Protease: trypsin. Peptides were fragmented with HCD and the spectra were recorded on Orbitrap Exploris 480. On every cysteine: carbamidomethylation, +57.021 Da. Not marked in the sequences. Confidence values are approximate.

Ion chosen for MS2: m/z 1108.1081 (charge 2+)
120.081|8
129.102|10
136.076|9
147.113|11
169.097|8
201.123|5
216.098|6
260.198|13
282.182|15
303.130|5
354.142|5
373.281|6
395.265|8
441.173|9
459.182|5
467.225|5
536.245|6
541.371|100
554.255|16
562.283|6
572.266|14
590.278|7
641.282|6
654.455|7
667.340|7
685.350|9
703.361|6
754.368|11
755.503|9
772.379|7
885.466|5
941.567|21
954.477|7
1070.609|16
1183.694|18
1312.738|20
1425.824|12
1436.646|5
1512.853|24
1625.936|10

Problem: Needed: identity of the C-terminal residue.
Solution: K, lysine.

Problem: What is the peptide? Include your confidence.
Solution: SAGSSSLLSLELEGETIPAIIK - 0.99

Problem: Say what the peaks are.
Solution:
| m/z | ion |
|---|---|
| 147.113 | y(1) |
| 260.198 | y(2) |
| 373.281 | y(3) |
| 541.371 | y(5) |
| 654.455 | y(6) |
| 755.503 | y(7) |
| 941.567 | y(9) |
| 1070.609 | y(10) |
| 1183.694 | y(11) |
| 1312.738 | y(12) |
| 1425.824 | y(13) |
| 1512.853 | y(14) |
| 1625.936 | y(15) |
| 216.098 | b(3) |
| 303.130 | b(4) |
| 590.278 | b(7) |
| 703.361 | b(8) |
| 129.102 | y(1)-H2O |
| 459.182 | b(6)-H2O |
| 572.266 | b(7)-H2O |
| 685.350 | b(8)-H2O |
| 772.379 | b(9)-H2O |
| 885.466 | b(10)-H2O |
| 562.283 | a(7) |
| 169.097 | int. PA |
| 201.123 | int. SL |
| 282.182 | int. IPA |
| 395.265 | int. IPAI |